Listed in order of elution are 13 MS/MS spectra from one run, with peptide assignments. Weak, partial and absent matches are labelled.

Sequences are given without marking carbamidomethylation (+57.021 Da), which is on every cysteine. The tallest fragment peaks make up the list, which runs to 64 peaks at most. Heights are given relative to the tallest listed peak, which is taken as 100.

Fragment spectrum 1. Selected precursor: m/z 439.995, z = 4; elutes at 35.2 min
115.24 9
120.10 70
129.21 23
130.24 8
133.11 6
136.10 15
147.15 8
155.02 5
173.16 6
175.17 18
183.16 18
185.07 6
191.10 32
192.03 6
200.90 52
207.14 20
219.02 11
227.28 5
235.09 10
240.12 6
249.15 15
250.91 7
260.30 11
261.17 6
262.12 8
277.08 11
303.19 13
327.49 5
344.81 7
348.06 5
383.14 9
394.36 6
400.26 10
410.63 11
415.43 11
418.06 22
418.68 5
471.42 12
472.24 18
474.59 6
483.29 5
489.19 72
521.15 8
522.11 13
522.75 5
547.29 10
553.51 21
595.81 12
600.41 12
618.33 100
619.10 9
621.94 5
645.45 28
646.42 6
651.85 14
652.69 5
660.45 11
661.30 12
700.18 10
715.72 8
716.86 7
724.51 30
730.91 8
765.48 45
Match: VPLKEFTGPGREGELK (fairly confident, 90%)
Modified residues: none
Calculated monoisotopic mass: 1755.9519 Da
Ion assignments:
115.24 9 ?
120.10 70 imm. F
129.21 23 ?
130.24 8 ?
133.11 6 ?
136.10 15 ?
147.15 8 y1
155.02 5 ?
173.16 6 ?
175.17 18 ?
183.16 18 ?
185.07 6 ?
191.10 32 ?
192.03 6 ?
200.90 52 ?
207.14 20 ?
219.02 11 ?
227.28 5 ?
235.09 10 ?
240.12 6 ?
249.15 15 ?
250.91 7 ?
260.30 11 y2
261.17 6 ?
262.12 8 ?
277.08 11 ?
303.19 13 ?
327.49 5 ?
344.81 7 ?
348.06 5 ?
383.14 9 ?
394.36 6 ?
400.26 10 ?
410.63 11 ?
415.43 11 ?
418.06 22 ?
418.68 5 ?
471.42 12 ?
472.24 18 y9++
474.59 6 ?
483.29 5 ?
489.19 72 ?
521.15 8 ?
522.11 13 ?
522.75 5 ?
547.29 10 ?
553.51 21 y15+++
595.81 12 y11++
600.41 12 ?
618.33 100 ?
619.10 9 ?
621.94 5 ?
645.45 28 ?
646.42 6 ?
651.85 14 ?
652.69 5 ?
660.45 11 y12++
661.30 12 ?
700.18 10 ?
715.72 8 ?
716.86 7 ?
724.51 30 y13++
730.91 8 ?
765.48 45 ?

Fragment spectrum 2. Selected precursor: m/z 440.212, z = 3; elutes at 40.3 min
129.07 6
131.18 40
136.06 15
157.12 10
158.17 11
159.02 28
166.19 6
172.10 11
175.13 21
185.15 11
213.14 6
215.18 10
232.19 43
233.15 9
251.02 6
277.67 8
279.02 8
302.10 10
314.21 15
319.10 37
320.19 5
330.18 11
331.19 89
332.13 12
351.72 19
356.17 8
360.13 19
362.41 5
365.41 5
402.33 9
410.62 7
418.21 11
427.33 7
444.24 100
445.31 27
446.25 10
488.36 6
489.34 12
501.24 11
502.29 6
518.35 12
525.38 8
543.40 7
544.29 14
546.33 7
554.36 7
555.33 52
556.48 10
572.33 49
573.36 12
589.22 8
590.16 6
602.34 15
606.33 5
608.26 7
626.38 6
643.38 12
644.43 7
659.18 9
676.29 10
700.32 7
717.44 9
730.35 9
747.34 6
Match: unknown

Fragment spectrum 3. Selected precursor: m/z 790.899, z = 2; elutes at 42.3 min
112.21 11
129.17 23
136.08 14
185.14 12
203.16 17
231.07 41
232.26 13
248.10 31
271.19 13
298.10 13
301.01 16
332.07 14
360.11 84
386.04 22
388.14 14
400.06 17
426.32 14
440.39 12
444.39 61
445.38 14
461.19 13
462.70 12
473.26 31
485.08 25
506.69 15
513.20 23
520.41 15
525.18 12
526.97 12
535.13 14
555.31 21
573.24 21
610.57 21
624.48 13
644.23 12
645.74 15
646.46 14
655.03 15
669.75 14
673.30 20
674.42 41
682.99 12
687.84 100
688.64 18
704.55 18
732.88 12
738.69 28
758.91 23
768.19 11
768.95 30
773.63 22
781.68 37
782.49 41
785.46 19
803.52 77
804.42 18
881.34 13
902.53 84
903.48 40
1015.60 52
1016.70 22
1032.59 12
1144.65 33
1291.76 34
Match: not identified

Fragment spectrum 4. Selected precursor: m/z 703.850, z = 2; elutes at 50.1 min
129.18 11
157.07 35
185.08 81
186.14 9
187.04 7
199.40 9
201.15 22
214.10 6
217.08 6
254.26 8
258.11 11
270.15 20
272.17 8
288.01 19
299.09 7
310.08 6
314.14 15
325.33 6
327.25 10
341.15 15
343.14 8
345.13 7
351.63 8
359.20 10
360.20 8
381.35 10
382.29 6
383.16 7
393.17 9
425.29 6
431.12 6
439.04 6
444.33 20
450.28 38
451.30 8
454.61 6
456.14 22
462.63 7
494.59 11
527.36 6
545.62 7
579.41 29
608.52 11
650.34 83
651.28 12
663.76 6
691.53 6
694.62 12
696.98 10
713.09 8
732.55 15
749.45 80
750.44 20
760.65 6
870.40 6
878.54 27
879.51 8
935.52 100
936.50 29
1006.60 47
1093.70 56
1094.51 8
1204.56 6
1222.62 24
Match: none found

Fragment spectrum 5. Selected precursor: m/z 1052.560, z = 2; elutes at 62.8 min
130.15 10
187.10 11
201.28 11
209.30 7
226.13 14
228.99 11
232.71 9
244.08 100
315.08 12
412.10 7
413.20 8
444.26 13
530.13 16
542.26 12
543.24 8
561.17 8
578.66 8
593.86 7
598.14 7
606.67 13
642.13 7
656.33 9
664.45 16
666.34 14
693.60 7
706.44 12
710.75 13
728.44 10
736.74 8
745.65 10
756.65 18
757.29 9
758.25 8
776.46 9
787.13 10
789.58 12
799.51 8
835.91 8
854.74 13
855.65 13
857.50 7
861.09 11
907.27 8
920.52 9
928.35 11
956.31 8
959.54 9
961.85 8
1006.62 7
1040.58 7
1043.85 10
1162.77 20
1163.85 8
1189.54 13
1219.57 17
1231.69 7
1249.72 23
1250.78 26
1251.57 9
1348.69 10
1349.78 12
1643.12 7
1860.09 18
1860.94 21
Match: no confident match

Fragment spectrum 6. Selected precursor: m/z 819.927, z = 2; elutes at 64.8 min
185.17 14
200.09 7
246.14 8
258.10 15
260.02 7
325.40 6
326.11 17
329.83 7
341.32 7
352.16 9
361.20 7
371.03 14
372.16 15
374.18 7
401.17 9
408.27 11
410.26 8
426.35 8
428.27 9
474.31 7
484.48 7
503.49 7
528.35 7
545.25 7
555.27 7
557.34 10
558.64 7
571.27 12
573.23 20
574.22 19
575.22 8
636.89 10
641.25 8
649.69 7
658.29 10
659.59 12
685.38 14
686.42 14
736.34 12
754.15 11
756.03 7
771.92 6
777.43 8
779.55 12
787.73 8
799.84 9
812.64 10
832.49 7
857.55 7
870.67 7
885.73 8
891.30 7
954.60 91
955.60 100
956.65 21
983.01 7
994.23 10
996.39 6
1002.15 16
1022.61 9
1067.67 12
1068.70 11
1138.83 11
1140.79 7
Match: unassigned

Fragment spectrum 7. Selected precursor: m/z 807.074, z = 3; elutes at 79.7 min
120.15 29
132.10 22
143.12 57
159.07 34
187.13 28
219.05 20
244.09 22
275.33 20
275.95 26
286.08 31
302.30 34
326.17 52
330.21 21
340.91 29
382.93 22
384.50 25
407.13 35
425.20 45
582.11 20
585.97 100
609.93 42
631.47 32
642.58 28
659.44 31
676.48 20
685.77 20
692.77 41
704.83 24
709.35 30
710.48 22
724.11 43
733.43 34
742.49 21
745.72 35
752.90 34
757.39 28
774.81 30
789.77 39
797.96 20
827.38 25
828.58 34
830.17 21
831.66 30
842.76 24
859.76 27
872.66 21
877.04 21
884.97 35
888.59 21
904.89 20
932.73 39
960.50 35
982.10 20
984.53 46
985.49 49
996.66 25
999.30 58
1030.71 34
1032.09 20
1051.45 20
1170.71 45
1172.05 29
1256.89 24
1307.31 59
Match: NLLKQLGFEDVDDASDGTAALAR (tentative, 40%) or anything else (tentative, 60%)
Ion assignments:
120.15 29 imm. F
132.10 22 ?
143.12 57 ?
159.07 34 ?
187.13 28 ?
219.05 20 ?
244.09 22 ?
275.33 20 ?
275.95 26 ?
286.08 31 ?
302.30 34 ?
326.17 52 ?
330.21 21 y7++
340.91 29 ?
382.93 22 ?
384.50 25 b7++
407.13 35 ?
425.20 45 ?
582.11 20 y12++
585.97 100 ?
609.93 42 ?
631.47 32 y13++
642.58 28 ?
659.44 31 y7
676.48 20 ?
685.77 20 ?
692.77 41 ?
704.83 24 ?
709.35 30 ?
710.48 22 ?
724.11 43 ?
733.43 34 ?
742.49 21 ?
745.72 35 ?
752.90 34 ?
757.39 28 y8-NH3
774.81 30 ?
789.77 39 ?
797.96 20 ?
827.38 25 ?
828.58 34 ?
830.17 21 ?
831.66 30 ?
842.76 24 ?
859.76 27 ?
872.66 21 ?
877.04 21 ?
884.97 35 ?
888.59 21 ?
904.89 20 ?
932.73 39 y10
960.50 35 ?
982.10 20 ?
984.53 46 ?
985.49 49 ?
996.66 25 ?
999.30 58 ?
1030.71 34 ?
1032.09 20 ?
1051.45 20 ?
1170.71 45 ?
1172.05 29 ?
1256.89 24 ?
1307.31 59 ?

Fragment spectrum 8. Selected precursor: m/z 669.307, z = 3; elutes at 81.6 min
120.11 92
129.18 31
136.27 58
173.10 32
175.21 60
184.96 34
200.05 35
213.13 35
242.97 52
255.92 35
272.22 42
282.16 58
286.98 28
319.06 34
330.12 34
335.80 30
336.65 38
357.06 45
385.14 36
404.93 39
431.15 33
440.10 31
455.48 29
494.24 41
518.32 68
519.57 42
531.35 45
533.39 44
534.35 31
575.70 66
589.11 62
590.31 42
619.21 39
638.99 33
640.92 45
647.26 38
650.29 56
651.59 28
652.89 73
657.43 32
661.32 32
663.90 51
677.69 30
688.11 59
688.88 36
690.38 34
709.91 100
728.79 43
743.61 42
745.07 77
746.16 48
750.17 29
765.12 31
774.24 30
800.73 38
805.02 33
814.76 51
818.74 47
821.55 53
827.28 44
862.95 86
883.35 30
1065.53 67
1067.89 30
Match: unassigned

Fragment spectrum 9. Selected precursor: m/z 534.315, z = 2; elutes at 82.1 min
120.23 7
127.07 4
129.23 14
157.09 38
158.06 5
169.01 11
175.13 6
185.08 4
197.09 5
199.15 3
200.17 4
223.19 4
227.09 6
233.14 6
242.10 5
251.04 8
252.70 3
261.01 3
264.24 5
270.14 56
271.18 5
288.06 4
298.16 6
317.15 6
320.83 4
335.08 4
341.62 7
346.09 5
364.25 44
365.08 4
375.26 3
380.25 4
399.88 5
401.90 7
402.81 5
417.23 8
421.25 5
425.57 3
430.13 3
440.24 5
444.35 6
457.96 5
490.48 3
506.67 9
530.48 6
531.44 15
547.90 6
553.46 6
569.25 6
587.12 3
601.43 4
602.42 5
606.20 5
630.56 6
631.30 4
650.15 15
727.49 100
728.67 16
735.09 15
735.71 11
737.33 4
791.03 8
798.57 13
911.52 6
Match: RLGLEPGTPK (doubtful, 30%) or anything else (leaning, 70%)
Ion assignments:
120.23 7 ?
127.07 4 ?
129.23 14 a1 or y1-H2O
157.09 38 ?
158.06 5 ?
169.01 11 ?
175.13 6 ?
185.08 4 ?
197.09 5 ?
199.15 3 ?
200.17 4 ?
223.19 4 ?
227.09 6 y2-NH3
233.14 6 ?
242.10 5 a2
251.04 8 ?
252.70 3 ?
261.01 3 ?
264.24 5 ?
270.14 56 b2
271.18 5 ?
288.06 4 ?
298.16 6 ?
317.15 6 ?
320.83 4 ?
335.08 4 ?
341.62 7 ?
346.09 5 ?
364.25 44 ?
365.08 4 ?
375.26 3 ?
380.25 4 ?
399.88 5 ?
401.90 7 ?
402.81 5 ?
417.23 8 ?
421.25 5 ?
425.57 3 ?
430.13 3 ?
440.24 5 b4
444.35 6 ?
457.96 5 ?
490.48 3 ?
506.67 9 ?
530.48 6 ?
531.44 15 ?
547.90 6 ?
553.46 6 ?
569.25 6 b5
587.12 3 ?
601.43 4 ?
602.42 5 ?
606.20 5 ?
630.56 6 ?
631.30 4 ?
650.15 15 ?
727.49 100 ?
728.67 16 ?
735.09 15 ?
735.71 11 ?
737.33 4 ?
791.03 8 ?
798.57 13 y8
911.52 6 y9

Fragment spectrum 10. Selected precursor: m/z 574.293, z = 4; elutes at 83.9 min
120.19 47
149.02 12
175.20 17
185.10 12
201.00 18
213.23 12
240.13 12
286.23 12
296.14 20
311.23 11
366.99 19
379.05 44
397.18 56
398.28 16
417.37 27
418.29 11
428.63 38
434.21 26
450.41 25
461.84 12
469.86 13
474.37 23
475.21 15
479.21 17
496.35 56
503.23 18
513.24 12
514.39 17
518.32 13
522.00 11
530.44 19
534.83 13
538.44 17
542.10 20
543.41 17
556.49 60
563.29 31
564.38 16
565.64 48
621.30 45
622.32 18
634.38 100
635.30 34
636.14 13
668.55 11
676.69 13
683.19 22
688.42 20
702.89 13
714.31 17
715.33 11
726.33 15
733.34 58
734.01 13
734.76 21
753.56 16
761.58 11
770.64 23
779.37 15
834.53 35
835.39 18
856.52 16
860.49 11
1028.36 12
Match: none found

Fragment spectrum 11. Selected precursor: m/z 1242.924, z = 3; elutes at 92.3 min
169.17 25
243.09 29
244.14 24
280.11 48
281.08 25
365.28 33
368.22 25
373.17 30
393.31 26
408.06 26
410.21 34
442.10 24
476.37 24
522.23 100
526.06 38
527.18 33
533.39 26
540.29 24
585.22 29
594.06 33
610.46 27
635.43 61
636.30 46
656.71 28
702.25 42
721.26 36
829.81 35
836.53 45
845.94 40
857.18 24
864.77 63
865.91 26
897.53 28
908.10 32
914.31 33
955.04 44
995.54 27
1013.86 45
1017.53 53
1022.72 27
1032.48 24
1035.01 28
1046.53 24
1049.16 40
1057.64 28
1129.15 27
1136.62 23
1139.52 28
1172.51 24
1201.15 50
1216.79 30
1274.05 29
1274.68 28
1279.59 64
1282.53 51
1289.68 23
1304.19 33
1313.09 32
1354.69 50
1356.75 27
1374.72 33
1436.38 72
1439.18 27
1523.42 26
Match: no confident match

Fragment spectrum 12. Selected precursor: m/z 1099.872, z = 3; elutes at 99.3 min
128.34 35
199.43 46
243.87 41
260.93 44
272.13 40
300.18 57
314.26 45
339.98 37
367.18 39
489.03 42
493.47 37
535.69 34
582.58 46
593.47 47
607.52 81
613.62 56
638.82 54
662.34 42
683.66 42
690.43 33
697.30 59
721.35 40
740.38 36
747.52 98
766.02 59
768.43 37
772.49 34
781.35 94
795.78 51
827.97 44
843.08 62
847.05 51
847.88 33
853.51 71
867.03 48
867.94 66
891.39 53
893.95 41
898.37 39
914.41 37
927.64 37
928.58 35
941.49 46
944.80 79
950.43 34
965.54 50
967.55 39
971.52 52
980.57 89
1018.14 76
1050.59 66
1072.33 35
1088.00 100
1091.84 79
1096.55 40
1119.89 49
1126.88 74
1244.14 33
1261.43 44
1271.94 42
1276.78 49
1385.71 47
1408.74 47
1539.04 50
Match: no confident match

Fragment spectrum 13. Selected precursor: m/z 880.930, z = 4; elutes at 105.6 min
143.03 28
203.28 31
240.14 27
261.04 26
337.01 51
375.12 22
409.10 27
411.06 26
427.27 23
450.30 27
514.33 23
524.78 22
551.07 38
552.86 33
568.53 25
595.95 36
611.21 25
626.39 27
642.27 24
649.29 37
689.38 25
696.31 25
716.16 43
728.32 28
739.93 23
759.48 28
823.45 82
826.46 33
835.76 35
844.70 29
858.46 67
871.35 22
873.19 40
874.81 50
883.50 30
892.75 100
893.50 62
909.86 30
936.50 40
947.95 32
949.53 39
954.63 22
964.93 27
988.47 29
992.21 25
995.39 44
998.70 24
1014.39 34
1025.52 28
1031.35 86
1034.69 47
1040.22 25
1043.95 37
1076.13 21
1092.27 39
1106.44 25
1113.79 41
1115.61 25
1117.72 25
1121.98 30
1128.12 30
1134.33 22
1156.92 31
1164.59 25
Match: no reliable match

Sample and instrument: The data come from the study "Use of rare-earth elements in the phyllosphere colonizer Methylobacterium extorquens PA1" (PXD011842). organism=Methylorubrum extorquens PA1. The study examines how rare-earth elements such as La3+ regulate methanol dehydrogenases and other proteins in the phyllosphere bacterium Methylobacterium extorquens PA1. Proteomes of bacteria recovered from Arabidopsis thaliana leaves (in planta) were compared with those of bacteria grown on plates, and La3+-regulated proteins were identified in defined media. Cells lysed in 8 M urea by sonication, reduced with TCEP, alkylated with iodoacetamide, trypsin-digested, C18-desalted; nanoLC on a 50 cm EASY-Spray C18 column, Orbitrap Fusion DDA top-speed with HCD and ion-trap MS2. Sample conditions: strain: PA1; material: bacterial cells. The digest was prepared with trypsin. Acquisition details: instrument Orbitrap Fusion, fragmentation HCD. The fragment scans are low resolution (about ±0.5 m/z).